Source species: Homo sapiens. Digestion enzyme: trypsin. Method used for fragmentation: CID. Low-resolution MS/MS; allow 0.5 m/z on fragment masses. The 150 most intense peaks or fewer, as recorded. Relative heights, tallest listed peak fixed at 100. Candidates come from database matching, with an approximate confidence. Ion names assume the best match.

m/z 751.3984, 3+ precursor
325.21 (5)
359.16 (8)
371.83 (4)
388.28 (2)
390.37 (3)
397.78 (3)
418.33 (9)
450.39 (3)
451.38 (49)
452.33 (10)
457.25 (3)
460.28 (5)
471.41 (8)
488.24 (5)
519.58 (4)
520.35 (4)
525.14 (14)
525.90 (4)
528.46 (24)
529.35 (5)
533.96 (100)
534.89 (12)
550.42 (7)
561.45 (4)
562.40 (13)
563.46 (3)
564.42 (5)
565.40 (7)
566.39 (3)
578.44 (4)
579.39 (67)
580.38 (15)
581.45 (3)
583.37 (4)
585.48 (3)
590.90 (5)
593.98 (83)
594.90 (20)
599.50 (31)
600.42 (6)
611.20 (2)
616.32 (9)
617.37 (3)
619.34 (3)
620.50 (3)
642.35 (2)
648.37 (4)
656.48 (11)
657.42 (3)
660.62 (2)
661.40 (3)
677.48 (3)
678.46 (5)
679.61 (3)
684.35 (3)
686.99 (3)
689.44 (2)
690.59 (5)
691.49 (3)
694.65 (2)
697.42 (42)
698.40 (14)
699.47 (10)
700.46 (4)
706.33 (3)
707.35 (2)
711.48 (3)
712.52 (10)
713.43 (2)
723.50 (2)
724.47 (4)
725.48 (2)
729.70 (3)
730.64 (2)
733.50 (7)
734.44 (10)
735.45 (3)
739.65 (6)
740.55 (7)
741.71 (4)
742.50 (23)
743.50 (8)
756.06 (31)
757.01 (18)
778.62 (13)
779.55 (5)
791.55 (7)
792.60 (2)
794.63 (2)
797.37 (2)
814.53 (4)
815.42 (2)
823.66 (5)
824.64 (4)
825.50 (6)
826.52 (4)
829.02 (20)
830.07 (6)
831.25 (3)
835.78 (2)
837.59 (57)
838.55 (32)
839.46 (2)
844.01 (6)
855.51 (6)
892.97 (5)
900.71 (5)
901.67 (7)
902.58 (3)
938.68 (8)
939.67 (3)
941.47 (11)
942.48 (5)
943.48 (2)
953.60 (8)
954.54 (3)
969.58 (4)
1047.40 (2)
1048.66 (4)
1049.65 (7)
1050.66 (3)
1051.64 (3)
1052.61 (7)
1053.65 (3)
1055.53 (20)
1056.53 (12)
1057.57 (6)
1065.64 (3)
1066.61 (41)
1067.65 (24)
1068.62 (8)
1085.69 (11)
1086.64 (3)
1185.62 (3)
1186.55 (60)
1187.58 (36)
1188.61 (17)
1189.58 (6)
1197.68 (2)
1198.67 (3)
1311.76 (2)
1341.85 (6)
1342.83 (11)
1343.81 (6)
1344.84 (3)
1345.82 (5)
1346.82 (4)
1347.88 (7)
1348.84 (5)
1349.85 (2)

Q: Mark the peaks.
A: y1 +K(tmtpro) 451.38; y2 +Q 579.39; y3 +Y 742.50; y4 +L 855.51; y5 +N 969.58; y6 +P 1066.61; y6 2+ 533.96; y7 +M 1197.68; y7 2+ 599.50; y8 +N 1311.76; y8 2+ 656.48; y10 2+ +PF 778.62; b2 +(tmtpro)-FM 583.37; b3 +N 697.42; b5 +PF 941.47; b5 2+ 471.41; b6 +N 1055.53; b6 2+ 528.46; b7 +M 1186.55; b7 2+ 593.98; b10 2+ +PNL 756.06; b11 2+ +Y 837.59; y2-NH3 562.40; y2-NH3 13C 563.46; y2 13C 580.38; b3 13C 698.40; y3 13C 743.50; b5 13C 942.48; b6 13C 1056.53; y6 13C 1067.65; b7 13C 1187.58

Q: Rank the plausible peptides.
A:
- (tmtpro)-FMNPFNMPNLYQK(tmtpro), probability 0.99

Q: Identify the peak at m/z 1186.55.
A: Identity of m/z 1186.55: b7 - the first 7 residues (FMNPFNM), charge 1+.

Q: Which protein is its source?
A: Stress-induced-phosphoprotein 1 (STIP1, P31948), residues 124 to 136.

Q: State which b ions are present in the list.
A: b2, b3, b5, b6, b7, b10 and b11.